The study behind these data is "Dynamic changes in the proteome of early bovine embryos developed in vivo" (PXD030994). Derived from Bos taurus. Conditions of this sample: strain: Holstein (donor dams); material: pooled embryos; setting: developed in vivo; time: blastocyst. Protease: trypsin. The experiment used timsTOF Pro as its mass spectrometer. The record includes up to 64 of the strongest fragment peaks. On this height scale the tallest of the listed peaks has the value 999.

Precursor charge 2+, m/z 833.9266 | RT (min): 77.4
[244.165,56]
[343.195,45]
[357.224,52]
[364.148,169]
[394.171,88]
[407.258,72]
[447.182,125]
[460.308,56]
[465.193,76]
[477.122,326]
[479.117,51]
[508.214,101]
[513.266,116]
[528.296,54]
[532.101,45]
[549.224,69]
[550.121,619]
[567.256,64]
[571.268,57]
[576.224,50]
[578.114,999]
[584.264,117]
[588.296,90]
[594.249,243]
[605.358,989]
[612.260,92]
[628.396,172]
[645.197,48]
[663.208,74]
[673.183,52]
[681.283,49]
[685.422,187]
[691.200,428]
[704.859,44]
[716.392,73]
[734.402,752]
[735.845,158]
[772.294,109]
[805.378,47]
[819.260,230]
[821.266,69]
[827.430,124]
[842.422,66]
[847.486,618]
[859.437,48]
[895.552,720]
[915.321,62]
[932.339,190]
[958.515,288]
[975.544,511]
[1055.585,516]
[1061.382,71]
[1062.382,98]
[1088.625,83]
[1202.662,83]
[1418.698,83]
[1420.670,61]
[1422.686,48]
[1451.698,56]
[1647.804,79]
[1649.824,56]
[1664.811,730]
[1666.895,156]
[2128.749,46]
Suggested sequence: TFDTFC(+57.02)PLGPALVTK, 99%
Theoretical neutral mass: 1665.8436 Da
Matched intensity: 22%
Residues the ladder does not order: T1-D3, P7-L8, P10-A11, L12-K15
Interpreted peaks: {"364.148": "b3", "447.182": "b4-H2O", "460.308": "y4", "465.193": "b4", "528.296": "y10²⁺", "584.264": "a5", "594.249": "b5-H2O", "612.260": "b5", "628.396": "y6", "685.422": "y7", "772.294": "b6", "895.552": "y9", "1055.585": "y10", "1202.662": "y11"}